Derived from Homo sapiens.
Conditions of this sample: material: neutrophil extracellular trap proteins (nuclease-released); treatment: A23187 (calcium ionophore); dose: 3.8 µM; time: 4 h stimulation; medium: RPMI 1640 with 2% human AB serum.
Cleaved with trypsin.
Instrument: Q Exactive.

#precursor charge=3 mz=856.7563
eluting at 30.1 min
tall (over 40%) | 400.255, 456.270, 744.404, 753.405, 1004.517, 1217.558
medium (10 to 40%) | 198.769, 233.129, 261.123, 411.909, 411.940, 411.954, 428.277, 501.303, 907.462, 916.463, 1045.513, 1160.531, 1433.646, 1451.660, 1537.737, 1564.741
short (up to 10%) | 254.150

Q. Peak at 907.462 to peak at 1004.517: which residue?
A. They sit 97.055 apart, and that matches proline (P) (residue mass 97.053).

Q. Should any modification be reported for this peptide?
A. Modifications to report: none.

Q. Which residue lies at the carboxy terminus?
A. That is lysine (K).

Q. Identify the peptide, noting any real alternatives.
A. RWLPAEYEDGFSLPYGWTPGVK
Probability: 99%

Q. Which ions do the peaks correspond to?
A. 400.255: y4, 501.303: y5 +T, 744.404: y7 +GW, 907.462: y8 +Y, 1004.517: y9 +P, 456.270: b3 +RWL, 753.405: b6 +PAE, 916.463: b7 +Y, 1045.513: b8 +E, 1160.531: b9 +D, 1217.558: b10 +G, 1451.660: b12 +FS, 1564.741: b13 +L, 1433.646: b12-H2O, 428.277: a3, 233.129: PY-CO internal, 254.150: PGV internal, 261.123: PY internal

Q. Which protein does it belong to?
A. Myeloperoxidase (MPO, P05164), residues 197 to 218.

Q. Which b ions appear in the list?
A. b3, b6, b7, b8, b9, b10, b12 and b13.

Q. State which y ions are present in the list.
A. y4, y5, y7, y8 and y9.